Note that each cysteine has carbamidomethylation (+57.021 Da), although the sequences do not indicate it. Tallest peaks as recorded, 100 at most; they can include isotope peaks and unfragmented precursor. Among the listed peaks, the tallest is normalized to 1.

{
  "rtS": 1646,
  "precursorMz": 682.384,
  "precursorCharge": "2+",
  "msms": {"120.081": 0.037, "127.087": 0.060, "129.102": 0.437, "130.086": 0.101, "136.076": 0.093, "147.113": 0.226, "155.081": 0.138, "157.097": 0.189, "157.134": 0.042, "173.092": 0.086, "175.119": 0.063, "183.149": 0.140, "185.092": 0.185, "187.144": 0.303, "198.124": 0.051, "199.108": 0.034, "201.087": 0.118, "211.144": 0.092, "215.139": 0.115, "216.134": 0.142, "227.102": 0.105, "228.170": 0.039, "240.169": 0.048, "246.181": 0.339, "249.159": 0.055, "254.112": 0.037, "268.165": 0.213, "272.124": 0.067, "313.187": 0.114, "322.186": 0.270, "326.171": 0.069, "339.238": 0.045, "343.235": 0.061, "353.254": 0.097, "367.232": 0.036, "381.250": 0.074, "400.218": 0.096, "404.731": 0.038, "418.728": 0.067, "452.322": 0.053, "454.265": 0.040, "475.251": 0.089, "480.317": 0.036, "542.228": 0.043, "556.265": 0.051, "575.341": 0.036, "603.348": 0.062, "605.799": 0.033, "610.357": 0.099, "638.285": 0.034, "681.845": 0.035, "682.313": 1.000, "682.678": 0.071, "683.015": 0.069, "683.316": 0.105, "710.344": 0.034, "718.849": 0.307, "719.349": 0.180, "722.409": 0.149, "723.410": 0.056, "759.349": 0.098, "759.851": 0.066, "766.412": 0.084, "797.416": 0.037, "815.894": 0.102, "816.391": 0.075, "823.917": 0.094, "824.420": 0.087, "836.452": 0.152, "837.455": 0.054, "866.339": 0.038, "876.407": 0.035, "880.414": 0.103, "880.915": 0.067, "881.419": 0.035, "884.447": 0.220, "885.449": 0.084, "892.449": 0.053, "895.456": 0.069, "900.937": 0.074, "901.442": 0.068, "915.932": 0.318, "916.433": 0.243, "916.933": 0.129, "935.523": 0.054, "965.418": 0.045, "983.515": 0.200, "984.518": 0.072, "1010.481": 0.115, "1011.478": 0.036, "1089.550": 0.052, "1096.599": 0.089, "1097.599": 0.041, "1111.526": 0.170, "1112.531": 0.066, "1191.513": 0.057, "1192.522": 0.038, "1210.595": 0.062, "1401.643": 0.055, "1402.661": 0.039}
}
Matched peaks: 147.11 is y1 +K; 246.18 is y2 +V; 343.24 is y3 +P; 797.42 is y7; 884.45 is y8 +S; 983.52 is y9 +V; 1096.60 is y10 +L; 155.08 is b2 +GP; 268.17 is b3 +L; 381.25 is b4 +L; 480.32 is b5 +V; 129.10 is y1-H2O; 130.09 is y1-NH3; 228.17 is y2-H2O; 127.09 is a2; 240.17 is a3; 353.25 is a4; 452.32 is a5; 885.45 is y8 isotope; 984.52 is y9 isotope; 1097.60 is y10 isotope
Peptide call: GPLLVSTESHPVK
Conf.: 99%
Modified residues: none
Elemental formula: C61H102N16O19
Source protein: Ribosomal RNA-processing protein 7 homolog A (RRP7A, Q9Y3A4)
Measured neutral mass: 1362.753 Da

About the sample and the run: Taxon: Homo sapiens. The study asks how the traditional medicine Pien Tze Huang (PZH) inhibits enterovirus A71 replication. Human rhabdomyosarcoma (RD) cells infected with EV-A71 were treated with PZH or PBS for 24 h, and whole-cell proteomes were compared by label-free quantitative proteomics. Cells lysed in 8 M urea, reduced, alkylated with iodoacetamide, trypsin digested, C18 desalted; nanoLC on C18 column, Q Exactive HF-X, positive DDA top 40 HCD, m/z 350-1500, label-free. Peptides were produced with trypsin as the protease. For these spectra the fragmentation method was HCD.